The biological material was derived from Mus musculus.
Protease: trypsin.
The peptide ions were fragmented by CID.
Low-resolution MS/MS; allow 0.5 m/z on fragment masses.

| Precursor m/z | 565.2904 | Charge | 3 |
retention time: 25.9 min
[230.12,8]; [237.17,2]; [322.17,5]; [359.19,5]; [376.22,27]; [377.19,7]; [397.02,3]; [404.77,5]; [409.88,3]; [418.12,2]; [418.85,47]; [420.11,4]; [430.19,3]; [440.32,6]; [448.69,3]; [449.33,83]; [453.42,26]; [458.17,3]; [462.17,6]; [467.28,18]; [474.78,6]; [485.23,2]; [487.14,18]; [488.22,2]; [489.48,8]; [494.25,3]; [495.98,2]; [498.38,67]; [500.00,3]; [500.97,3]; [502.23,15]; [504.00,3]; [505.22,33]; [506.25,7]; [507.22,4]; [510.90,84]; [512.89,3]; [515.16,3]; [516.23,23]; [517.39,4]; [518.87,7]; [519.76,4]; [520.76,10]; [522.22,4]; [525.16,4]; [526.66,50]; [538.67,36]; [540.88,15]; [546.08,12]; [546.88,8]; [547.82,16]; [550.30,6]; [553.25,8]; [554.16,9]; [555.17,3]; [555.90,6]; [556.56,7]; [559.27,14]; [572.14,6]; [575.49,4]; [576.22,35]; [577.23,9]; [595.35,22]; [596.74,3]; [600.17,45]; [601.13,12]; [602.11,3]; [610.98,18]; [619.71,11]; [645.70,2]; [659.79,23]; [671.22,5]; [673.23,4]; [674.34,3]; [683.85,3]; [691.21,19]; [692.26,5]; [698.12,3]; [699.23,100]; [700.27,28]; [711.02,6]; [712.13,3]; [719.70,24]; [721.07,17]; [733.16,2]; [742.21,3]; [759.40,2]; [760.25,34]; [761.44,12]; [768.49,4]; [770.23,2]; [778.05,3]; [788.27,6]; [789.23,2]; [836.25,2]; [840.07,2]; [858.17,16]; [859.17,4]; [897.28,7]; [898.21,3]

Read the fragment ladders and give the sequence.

Precursor m/z 565.2904 at 3+ works out to 1692.849 Da neutral mass.

y series | from C-terminus | start H2O + H+ (19.018):
y1 376.22: +357.20 = K(+229.16)
y2 505.22: +129.00 = E
y3 576.22: +71.00 = A
y4 691.21: +114.99 = D
y 858.17: +166.96 = an open gap
Step from the last y ion to MH+: 835.69 = an open gap

b series from the N-terminal end, starting value H+ (1.007):
b2 430.19: +429.18 = a gap that may be A + E, or L/I + S, or T + V, after taking off the terminal +229.16 (this step gives no order)
b3 487.14: +56.95 = G
b4 600.17: +113.03 = L/I
b5 699.23: +99.06 = V
b6 836.25: +137.02 = H

That gives [429.18]GLVH[166.96]DAEK[+229.1629]; these steps do not settle the rest. L is written for L/I.

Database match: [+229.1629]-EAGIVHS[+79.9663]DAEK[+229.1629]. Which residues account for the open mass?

429.18 Da is [+229.1629]-EA, whose residues add up to 429.243.
166.96 Da is S[+79.9663], whose residues add up to 166.998.
Whole peptide: calculated 1692.849 Da, measured 1692.849.

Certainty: 0.99
Labelled peaks:
m/z 699.23: b(5)
m/z 510.90: b(8)-H3PO4++
m/z 449.33: y(6)-H3PO4++
m/z 498.38: y(6)++
m/z 418.85: b(6)++
m/z 600.17: b(4)
m/z 576.22: y(3)
m/z 760.25: y(5)-H3PO4
m/z 505.22: y(2)
m/z 700.27: b(5) iso1
m/z 376.22: y(1)
m/z 453.42: b(7)-H3PO4++
m/z 659.79: b(10)++
m/z 595.35: b(9)++ or y(8)-H2O++
m/z 691.21: y(4)
m/z 610.98: b(10)-H3PO4++
m/z 487.14: b(3)
m/z 547.82: y(7)++
m/z 858.17: y(5)
m/z 502.23: b(7)++
m/z 601.13: b(4) iso1
m/z 546.08: b(9)-H3PO4++
m/z 761.44: y(5)-H3PO4 iso1
m/z 577.23: y(3) iso1
m/z 506.25: y(2) iso1
m/z 897.28: y(6)-H3PO4
m/z 377.19: y(1) iso1
m/z 692.26: y(4) iso1
m/z 859.17: y(5) iso1
m/z 673.23: y(4)-H2O
m/z 898.21: y(6)-H3PO4 iso1
m/z 430.19: b(2)
m/z 836.25: b(6)